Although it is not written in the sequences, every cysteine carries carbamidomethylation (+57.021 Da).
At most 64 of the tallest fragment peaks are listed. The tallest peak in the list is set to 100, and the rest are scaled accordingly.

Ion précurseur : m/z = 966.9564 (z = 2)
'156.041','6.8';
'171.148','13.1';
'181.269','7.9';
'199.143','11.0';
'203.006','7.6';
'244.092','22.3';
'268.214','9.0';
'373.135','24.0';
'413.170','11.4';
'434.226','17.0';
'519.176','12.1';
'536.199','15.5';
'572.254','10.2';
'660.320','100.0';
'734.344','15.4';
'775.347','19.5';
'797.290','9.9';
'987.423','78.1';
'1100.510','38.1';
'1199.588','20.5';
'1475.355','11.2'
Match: VVNEEYVLPDDPEGETK (highly likely)
Theoretical neutral mass: 1931.9000 Da
Backbone bonds with an ion: 7 of 16
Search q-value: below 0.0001
From protein: Chromatin structure-remodeling complex subunit RSC7 (NPL6, P32832)
Residues: 120-136
Measured neutral mass: 1931.898 Da
Ions assigned:
434.226 → y_4
660.320 → y_6
775.347 → y_7
987.423 → y_9
1100.510 → y_10
1199.588 → y_11
199.143 → b_2
734.344 → b_6
171.148 → a_2
244.092 → int. NE
373.135 → int. NEE
413.170 → int. PEGE
536.199 → int. NEEY

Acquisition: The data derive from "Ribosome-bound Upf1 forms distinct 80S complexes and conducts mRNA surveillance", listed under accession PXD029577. Material from Saccharomyces cerevisiae was analysed. Experimental condition: method: Orbitrap Fusion Lumos, C-terminal FLAG tag dataset. The protein sample was treated with trypsin for digestion.